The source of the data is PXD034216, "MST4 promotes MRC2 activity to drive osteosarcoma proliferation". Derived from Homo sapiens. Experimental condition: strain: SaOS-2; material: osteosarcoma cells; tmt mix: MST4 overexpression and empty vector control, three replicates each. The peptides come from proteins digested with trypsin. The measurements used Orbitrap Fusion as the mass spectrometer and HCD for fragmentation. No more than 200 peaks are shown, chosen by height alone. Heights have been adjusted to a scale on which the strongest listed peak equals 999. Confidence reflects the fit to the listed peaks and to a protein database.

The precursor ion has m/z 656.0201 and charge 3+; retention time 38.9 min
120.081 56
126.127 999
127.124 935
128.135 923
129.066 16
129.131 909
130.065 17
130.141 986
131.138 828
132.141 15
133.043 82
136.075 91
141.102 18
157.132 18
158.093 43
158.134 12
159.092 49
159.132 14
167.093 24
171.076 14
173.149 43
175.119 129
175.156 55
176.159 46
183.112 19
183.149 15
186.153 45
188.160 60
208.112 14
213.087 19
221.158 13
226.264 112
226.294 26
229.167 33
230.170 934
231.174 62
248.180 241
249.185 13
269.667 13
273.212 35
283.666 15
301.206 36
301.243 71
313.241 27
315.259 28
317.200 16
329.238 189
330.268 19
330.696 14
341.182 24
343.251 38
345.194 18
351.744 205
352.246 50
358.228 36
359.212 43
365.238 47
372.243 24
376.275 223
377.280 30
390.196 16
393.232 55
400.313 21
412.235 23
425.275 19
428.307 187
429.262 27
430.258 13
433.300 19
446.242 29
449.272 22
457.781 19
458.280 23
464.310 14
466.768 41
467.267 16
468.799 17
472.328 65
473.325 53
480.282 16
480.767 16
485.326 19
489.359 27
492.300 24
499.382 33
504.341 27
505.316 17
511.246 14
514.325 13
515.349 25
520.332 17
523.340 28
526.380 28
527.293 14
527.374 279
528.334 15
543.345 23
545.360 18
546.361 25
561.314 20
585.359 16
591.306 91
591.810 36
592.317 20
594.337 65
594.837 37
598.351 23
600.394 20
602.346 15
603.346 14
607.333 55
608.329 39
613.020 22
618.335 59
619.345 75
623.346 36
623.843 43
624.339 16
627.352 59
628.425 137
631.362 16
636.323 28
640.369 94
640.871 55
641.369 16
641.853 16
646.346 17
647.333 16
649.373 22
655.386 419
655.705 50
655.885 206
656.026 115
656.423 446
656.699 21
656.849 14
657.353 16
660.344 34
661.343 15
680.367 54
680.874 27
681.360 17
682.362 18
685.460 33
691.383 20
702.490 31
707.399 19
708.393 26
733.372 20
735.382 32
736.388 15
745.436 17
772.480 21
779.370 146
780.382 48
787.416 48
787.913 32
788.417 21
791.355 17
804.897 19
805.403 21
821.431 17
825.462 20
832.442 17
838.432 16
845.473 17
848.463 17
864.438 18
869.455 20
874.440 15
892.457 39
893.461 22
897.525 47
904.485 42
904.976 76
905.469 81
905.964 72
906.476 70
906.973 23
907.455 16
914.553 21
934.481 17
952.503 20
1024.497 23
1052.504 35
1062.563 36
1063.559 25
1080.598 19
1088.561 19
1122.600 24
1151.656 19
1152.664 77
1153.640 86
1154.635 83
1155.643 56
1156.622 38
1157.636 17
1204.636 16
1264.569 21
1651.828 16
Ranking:
#1 (tmt)-YVDGDLC(cam)PDGIRK(tmt), probability 0.99
Calculated mass: 1965.0395 Da
Mass error: -0.5 ppm
Intensity explained: 56%
Backbone bonds with an ion: 8 of 12
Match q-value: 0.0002
Peak identities:
126.13  reporter ion
127.12  reporter ion
128.14  reporter ion
129.13  reporter ion
130.14  reporter ion
131.14  reporter ion
132.14  reporter ion isotope
133.04  Imm-C(cam)
136.08  Imm-Y
230.17  intact tag
231.17  intact tag isotope
351.74  y4++
352.25  y4++ isotope
365.24  a1
376.28  y1
377.28  y1 isotope
393.23  b1
449.27  y6-NH3++
457.78  y6++
458.28  y6++ isotope
464.31  a2
492.30  b2
515.35  y2-NH3
594.34  y8++
594.84  y8++ isotope
607.33  b3
628.43  y3-NH3
646.35  b4-H2O
680.37  y10++
680.87  y10++ isotope
685.46  y4-NH3
702.49  y4
779.37  b5
787.42  y12++
787.91  y12++ isotope
788.42  y12++ 2nd isotope
874.44  b6-H2O
892.46  b6
893.46  b6 isotope
897.53  y6-NH3
914.55  y6
1024.50  a7
1052.50  b7
1264.57  b9